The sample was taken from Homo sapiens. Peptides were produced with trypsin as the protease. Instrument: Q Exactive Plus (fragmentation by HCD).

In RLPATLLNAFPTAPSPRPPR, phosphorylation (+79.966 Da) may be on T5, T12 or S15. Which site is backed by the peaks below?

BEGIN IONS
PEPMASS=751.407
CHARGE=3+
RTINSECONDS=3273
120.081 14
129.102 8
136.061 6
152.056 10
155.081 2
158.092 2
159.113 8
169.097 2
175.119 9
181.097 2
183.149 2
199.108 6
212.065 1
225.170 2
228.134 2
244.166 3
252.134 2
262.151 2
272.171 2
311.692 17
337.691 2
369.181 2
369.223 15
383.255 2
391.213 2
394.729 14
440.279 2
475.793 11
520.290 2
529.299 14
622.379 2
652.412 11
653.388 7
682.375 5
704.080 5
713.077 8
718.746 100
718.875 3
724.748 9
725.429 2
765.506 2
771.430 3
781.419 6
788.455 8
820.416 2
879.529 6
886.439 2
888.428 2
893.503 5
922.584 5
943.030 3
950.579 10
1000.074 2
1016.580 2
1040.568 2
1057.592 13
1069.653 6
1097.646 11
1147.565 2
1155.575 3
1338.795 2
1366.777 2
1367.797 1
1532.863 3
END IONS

The fragment evidence, y7 at 886.439 and b13 at 1366.777, agrees with S15 but not with T12. b9^2 at 475.793, b6 at 652.412 and b10 at 1097.646: consistent with S15, not with T5. The residue carrying it is S15: RLPATLLNAFPTAPS(+79.97)PRPPR.

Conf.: 99%
Peak annotations: imm(F) = 120.081; y1-17 = 158.092; internal PA = 169.097; y1 = 175.119; internal PT-18 = 181.097; internal PT = 199.108; internal LN = 228.134; y2 = 272.171; y5^2 = 311.692; y3 = 369.223; b7^2 = 383.255; y7-98^2 = 394.729; b8^2 = 440.279; b9^2 = 475.793; y10-98^2 = 529.299; y5 = 622.379; b6 = 652.412; precursor-98^3 = 718.746; b7 = 765.506; y7-98 = 788.455; b8 = 879.529; y7 = 886.439; b17-98^2 = 893.503; a9 = 922.584; y18-98^2 = 943.030; b9 = 950.579; y10-98 = 1057.592; a10 = 1069.653; b10 = 1097.646; y10 = 1155.575; a13 = 1338.795; b13 = 1366.777; b15-98 = 1532.863